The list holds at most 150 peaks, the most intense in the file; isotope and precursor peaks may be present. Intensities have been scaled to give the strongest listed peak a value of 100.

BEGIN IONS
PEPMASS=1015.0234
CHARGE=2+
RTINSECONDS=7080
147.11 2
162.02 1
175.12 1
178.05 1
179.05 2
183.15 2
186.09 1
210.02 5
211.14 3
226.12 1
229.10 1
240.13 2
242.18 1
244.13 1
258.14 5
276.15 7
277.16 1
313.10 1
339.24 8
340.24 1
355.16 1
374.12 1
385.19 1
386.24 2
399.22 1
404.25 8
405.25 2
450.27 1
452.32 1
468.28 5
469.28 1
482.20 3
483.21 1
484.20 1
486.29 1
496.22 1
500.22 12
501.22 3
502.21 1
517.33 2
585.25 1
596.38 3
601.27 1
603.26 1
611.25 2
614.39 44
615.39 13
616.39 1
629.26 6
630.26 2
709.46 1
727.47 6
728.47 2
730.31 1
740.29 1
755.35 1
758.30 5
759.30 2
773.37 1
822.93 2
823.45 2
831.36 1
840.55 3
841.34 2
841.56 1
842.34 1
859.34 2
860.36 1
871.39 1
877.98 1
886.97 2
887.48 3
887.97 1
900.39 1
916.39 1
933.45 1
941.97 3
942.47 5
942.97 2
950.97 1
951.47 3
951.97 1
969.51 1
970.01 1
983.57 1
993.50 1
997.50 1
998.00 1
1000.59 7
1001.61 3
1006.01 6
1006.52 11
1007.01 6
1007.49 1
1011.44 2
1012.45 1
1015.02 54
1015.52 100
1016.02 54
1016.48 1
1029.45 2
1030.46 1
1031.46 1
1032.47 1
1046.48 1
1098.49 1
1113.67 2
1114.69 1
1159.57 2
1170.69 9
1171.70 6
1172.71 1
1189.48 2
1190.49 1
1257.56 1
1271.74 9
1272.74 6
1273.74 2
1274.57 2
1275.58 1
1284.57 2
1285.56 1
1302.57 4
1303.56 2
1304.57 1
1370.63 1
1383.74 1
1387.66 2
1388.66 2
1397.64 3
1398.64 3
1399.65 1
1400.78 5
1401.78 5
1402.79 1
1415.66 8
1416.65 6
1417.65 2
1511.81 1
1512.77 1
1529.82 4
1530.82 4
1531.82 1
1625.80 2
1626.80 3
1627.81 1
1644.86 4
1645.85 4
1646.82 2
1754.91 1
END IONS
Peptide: C(+39.99)IKDEETGLC(+57.02)LLPLKEK
Chance of being right: 75%
Explained peaks:
m/z 147.11: y1+
m/z 276.15: y2+
m/z 404.25: y3+
m/z 517.33: y4+
m/z 614.39: y5+
m/z 727.47: y6+
m/z 840.55: y7+
m/z 1000.59: y8+
m/z 1113.67: y9+
m/z 1170.69: y10+
m/z 1271.74: y11+
m/z 1400.78: y12+
m/z 1529.82: y13+
m/z 1644.86: y14+
m/z 822.93: y14++
m/z 886.97: y15++
m/z 385.19: b3+
m/z 500.22: b4+
m/z 629.26: b5+
m/z 758.30: b6+
m/z 1029.45: b9+
m/z 1189.48: b10+
m/z 1302.57: b11+
m/z 1415.66: b12+
m/z 1625.80: b14+
m/z 941.97: b16++
m/z 258.14: y2-H2O+
m/z 386.24: y3-H2O+
m/z 596.38: y5-H2O+
m/z 709.46: y6-H2O+
m/z 983.57: y8-NH3+
m/z 1511.81: y13-H2O+
m/z 877.98: y15-H2O++
m/z 482.20: b4-H2O+
m/z 611.25: b5-H2O+
m/z 740.29: b6-H2O+
m/z 841.34: b7-H2O+
m/z 1011.44: b9-H2O+
m/z 1284.57: b11-H2O+
m/z 1397.64: b12-H2O+
m/z 933.45: b16-NH3++
m/z 229.10: a2+
m/z 601.27: a5+
m/z 730.31: a6+
m/z 1274.57: a11+
m/z 1387.66: a12+
m/z 1006.01: p-H2O++
m/z 1006.52: p-NH3++
m/z 1015.02: p++
m/z 183.15: internal-LP-CO
m/z 211.14: internal-LP
m/z 242.18: internal-IK
m/z 244.13: internal-KD
m/z 339.24: internal-PLK
m/z 374.12: internal-DEE
m/z 452.32: internal-LPLK
m/z 468.28: internal-PLKE
m/z 502.21: internal-KDEE
m/z 277.16: y2+ M+1
m/z 340.24: internal-PLK M+1
m/z 405.25: y3+ M+1
m/z 469.28: internal-PLKE M+1
m/z 483.21: b4-H2O+ M+1
m/z 501.22: b4+ M+1
m/z 615.39: y5+ M+1
m/z 616.39: y5+ M+2
m/z 630.26: b5+ M+1
m/z 728.47: y6+ M+1
m/z 759.30: b6+ M+1
m/z 841.56: y7+ M+1
m/z 842.34: b7-H2O+ M+1
m/z 887.48: y15++ M+1
m/z 887.97: y15++ M+2
m/z 942.47: b16++ M+1
m/z 942.97: b16++ M+2
m/z 1007.01: p-NH3++ M+1
m/z 1012.45: b9-H2O+ M+1
m/z 1015.52: p++ M+1
m/z 1016.02: p++ M+2
m/z 1030.46: b9+ M+1
m/z 1031.46: b9+ M+2
m/z 1032.47: b9+ M+3
m/z 1114.69: y9+ M+1
m/z 1171.70: y10+ M+1
m/z 1272.74: y11+ M+1
m/z 1273.74: y11+ M+2
m/z 1275.58: a11+ M+1
m/z 1285.56: b11-H2O+ M+1
m/z 1303.56: b11+ M+1
m/z 1304.57: b11+ M+2
m/z 1388.66: a12+ M+1
m/z 1398.64: b12-H2O+ M+1
m/z 1399.65: b12-H2O+ M+2
m/z 1401.78: y12+ M+1
m/z 1402.79: y12+ M+2
m/z 1416.65: b12+ M+1
m/z 1417.65: b12+ M+2
m/z 1530.82: y13+ M+1
m/z 1531.82: y13+ M+2
m/z 1626.80: b14+ M+1
m/z 1627.81: b14+ M+2
m/z 1645.85: y14+ M+1

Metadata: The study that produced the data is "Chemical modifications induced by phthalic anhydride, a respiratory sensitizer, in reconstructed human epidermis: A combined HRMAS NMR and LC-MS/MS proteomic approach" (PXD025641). Sampled organism(s): Homo sapiens. Recorded for this sample: material: reconstructed human epidermis. Proteolysis was carried out with trypsin. Instrument: Q Exactive HF.